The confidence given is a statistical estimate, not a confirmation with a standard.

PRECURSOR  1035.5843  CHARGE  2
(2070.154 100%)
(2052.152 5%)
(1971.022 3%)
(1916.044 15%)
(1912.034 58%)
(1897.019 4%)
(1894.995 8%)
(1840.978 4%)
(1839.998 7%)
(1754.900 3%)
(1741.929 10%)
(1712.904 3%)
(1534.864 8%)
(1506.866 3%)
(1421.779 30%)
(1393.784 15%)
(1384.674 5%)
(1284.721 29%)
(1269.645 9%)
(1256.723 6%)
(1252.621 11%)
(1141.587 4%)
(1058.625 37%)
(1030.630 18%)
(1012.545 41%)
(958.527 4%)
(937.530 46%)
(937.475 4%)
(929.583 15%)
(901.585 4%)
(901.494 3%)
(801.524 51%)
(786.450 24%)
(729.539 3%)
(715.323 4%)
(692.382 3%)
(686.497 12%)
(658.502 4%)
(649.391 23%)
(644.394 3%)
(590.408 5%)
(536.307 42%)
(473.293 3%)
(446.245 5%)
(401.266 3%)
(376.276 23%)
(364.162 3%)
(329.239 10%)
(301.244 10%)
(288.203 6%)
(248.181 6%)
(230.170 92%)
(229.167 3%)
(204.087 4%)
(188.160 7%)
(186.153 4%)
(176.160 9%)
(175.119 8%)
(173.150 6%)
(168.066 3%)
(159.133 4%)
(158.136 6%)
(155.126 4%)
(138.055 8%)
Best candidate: [TMT6plex]-VK[TMT6plex]DQEPEHLC[Carbamidomethyl]K[TMT6plex] (high)
Calculated monoisotopic mass: 2069.1548 Da
Explained intensity: 70%
Bond coverage: 9 of 10
Precursor neutral mass: 2069.154 Da
Residues the ladder does not order: P6-E7
Assignments: 230.170 [intact tag]; 301.244 [a1]; 329.239 [b1]; 364.162 [int(PEH)]; 376.276 [y1]; 473.293 [int(K[TMT6plex]D)]; 536.307 [y2]; 649.391 [y3]; 658.502 [a2]; 686.497 [b2]; 786.450 [y4]; 801.524 [b3]; 901.585 [a4]; 929.583 [b4]; 1012.545 [y6]; 1030.630 [a5]; 1058.625 [b5]; 1141.587 [y7]; 1252.621 [y8-NH3]; 1256.723 [a7]; 1269.645 [y8]; 1284.721 [b7]; 1384.674 [y9]; 1393.784 [a8]; 1421.779 [b8]; 1506.866 [a9]; 1534.864 [b9]; 1741.929 [y10]; 2070.154 [p]

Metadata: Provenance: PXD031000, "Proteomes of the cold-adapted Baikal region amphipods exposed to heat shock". Sample conditions: organism: Eulimnogammarus cyaneus; material: whole body; mixed conditions: heat shock (24.6 °C, 24 h), control 6 °C before and after exposition, pooled reference. Protease used: trypsin. The mass spectrometer was Q Exactive. Fragments with a clear isotope pattern were recalculated as singly charged ions.